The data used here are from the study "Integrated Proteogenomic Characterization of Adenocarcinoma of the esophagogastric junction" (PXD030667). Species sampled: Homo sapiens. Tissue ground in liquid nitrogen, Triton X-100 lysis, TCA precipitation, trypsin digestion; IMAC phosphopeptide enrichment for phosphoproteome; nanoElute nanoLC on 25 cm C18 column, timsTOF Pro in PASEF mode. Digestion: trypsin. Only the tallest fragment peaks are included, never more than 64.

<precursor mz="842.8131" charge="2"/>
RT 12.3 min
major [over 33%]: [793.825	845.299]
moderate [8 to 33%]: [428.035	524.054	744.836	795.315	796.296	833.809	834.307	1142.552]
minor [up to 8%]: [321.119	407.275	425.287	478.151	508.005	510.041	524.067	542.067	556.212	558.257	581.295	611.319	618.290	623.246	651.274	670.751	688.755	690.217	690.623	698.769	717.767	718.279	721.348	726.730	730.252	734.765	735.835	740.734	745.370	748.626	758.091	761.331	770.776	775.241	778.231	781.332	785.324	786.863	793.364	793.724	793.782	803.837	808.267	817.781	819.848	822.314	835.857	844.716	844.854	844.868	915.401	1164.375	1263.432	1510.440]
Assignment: KKS(+79.97)VGGDS(+79.97)DTEDMR
Estimated confidence: about even, 60%
Ions assigned: 651.27 is y5; 425.29 is b4-H3PO4; 793.83 is p-H3PO4++; 833.81 is p-H2O++; 834.31 is p-NH3++